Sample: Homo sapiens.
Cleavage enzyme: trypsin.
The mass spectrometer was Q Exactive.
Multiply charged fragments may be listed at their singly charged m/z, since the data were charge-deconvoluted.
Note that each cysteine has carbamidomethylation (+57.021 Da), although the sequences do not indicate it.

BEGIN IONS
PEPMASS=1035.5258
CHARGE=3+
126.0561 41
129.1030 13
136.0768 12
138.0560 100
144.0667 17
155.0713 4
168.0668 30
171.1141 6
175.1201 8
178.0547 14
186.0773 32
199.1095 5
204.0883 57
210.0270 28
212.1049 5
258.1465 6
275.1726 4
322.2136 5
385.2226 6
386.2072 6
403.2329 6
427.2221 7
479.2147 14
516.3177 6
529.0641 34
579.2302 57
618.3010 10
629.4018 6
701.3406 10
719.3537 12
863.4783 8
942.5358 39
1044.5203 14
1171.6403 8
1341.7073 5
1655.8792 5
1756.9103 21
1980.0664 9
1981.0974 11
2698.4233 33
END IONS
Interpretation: unidentified
Neutral mass: 3103.556 Da